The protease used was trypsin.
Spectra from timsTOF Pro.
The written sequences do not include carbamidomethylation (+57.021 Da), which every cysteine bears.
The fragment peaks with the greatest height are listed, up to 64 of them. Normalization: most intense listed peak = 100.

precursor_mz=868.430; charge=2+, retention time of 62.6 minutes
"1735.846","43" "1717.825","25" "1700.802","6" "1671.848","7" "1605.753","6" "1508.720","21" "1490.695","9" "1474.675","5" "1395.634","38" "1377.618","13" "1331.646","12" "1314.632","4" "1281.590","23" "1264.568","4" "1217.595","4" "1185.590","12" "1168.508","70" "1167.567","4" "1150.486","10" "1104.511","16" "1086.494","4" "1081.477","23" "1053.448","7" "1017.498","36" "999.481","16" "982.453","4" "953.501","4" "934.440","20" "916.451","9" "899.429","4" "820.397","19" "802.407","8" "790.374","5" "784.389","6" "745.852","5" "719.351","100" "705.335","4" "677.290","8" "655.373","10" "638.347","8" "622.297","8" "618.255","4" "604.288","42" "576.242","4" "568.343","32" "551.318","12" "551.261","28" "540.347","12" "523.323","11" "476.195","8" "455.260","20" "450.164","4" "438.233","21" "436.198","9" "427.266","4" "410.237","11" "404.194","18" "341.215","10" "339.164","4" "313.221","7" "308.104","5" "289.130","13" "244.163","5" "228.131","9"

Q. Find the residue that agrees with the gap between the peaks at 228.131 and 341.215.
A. The observed gap, 113.084, agrees with the residue mass of leucine or isoleucine (L/I), 113.084.

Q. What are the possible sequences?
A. {"AGVINLSM(+15.99)NTPAFCKP": 0.99}

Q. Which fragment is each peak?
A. b3 228.131; y2 244.163; internal CK 289.130; internal FC 308.104; a4 313.221; b4 341.215; y3 404.194; a5 427.266; internal FCK 436.198; b5-NH3 438.233; internal SM(+15.99)NT 450.164; b5 455.260; internal PAFC 476.195; a6 540.347; y4 551.261; b6-NH3 551.318; b6 568.343; y10-NH3++ 576.242; internal PAFCK 604.288; y5 622.297; b7-NH3 638.347; b7 655.373; y6 719.351; y13-H2O++ 745.852; b8 802.407; y7 820.397; b9-NH3 899.429; b9 916.451; y8 934.440; b10-CH4SO 953.501; b10-H2O 999.481; b10 1017.498; y9 1081.477; y10-CH4SO 1104.511; y10-H2O 1150.486; b12-H2O 1167.567; y10 1168.508; b12 1185.590; y11-CH4SO 1217.595; y11-NH3 1264.568; y11 1281.590; b13-H2O 1314.632; y12-H2O 1377.618; y12 1395.634; b14-H2O 1474.675; y13-H2O 1490.695; y13 1508.720; precursor 1735.846

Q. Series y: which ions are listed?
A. y2, y3, y4, y5, y6, y7, y8, y9, y10, y11, y12 and y13.

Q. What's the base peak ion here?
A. The signal at m/z 719.351 corresponds to y6, namely the last 6 residues (PAFCKP), charge 1+.